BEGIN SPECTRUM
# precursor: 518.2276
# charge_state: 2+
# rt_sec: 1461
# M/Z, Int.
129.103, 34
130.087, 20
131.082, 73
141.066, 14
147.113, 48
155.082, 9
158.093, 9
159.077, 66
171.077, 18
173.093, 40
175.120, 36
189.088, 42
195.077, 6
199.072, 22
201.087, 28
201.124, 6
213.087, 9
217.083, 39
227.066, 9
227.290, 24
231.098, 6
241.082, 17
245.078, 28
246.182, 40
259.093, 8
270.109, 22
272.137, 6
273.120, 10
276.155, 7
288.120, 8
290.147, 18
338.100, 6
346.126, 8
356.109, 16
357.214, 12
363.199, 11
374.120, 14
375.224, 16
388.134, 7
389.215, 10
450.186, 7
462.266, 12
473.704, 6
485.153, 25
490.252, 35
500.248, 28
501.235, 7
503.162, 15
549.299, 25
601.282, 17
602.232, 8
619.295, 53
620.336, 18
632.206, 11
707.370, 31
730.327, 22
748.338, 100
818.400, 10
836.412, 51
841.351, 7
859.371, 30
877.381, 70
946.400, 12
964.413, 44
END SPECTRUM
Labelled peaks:
- 147.11: y1 +K
- 246.18: y2 +V
- 375.22: y3 +E
- 490.25: y4 +D
- 619.30: y5 +E
- 748.34: y6 +E
- 877.38: y7 +E
- 964.41: y8 +S
- 159.08: b2 +AS
- 288.12: b3 +E
- 129.10: y1-H2O
- 130.09: y1-NH3
- 357.21: y3-H2O
- 601.28: y5-H2O
- 730.33: y6-H2O
- 859.37: y7-H2O
- 946.40: y8-H2O
- 473.70: y8-H2O²⁺
- 141.07: b2-H2O
- 270.11: b3-H2O
- 131.08: a2
- 189.09: internal-SE-CO
- 199.07: internal-SE-H2O
- 217.08: internal-SE
- 227.07: internal-ED-H2O
- 231.10: internal-EE-CO
- 241.08: internal-EE-H2O
- 245.08: internal-ED
- 259.09: internal-EE
- 346.13: internal-SEE
- 356.11: internal-EED-H2O
- 374.12: internal-EED
- 388.13: internal-EEE
- 503.16: internal-EEED
Best hit: ASEEEDEVK
Probability: 99%
PTMs: none
Elemental formula: C41H66N10O21
Theoretical neutral mass: 1034.4404 Da
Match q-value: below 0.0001
Precursor neutral mass: 1034.441 Da

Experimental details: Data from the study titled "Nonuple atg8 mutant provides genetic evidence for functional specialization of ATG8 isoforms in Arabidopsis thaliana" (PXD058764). Sampled organism(s): Arabidopsis thaliana. Sample details: strain: Col-0; material: seedlings, 7-day-old; extract: streptavidin pull-down of biotinylated proteins, on-bead trypsin digest. Digestion protease: trypsin. Peptides were fragmented with HCD and the spectra were recorded on Orbitrap Exploris 480.